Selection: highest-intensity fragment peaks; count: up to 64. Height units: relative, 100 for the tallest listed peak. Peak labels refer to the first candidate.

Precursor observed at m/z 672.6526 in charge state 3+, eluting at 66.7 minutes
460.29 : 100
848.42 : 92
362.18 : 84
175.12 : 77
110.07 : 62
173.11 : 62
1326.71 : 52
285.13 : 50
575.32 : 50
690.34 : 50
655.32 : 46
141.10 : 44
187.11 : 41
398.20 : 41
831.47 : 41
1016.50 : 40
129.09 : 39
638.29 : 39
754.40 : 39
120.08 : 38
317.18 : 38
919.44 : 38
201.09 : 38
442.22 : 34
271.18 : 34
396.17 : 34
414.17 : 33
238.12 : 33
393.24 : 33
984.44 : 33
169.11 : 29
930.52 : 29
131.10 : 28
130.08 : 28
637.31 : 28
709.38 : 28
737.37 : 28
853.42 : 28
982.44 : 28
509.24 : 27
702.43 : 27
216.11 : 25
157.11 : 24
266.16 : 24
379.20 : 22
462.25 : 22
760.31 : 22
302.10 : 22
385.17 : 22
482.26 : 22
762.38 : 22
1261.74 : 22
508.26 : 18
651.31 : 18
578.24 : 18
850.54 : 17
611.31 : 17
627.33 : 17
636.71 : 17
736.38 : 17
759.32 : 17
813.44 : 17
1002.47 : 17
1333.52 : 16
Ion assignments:
ion	m/z
imm(H)	110.07
imm(F)	120.08
y2-NH3	271.18
int(HF)	285.13
int(ADD)	302.10
b3-NH3	362.18
b3	379.20
y4	460.29
b4-H2O	508.26
b4-NH3	509.24
y5	575.32
b5-H2O	637.31
b5-NH3	638.29
b5	655.32
y6	690.34
b6-H2O	736.38
b6-NH3	737.37
b6	754.40
y8	848.42
y9	919.44
b8-H2O	982.44
y10	1016.50
Candidate peptides: {"QLHFEVMDPASADDATIR": "99%"}
Modified residues: none
Elemental formula: C86H134N24O30S
Monoisotopic mass: 2014.9418 Da
Matched intensity: 43%
Bond coverage: 9 of 17
Protein match: Hypothetical membrane protein (Cgl0487, Q8NT27)
Neutral mass: 2014.936 Da
Stretches of unproven order: Q1-H3, F4-E5, M7-D8, S11-A12, A15-R18

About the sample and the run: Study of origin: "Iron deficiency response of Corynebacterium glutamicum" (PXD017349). Sample source (organism): Corynebacterium glutamicum ATCC 13032. Sample conditions: strain: ATCC 13032; genotype: wild type; material: cells; medium: glucose minimal medium; time: late exponential phase; treatment: regular iron; dose: 36 µM iron. Digestion was done with trypsin. Source instrument: TripleTOF 6600.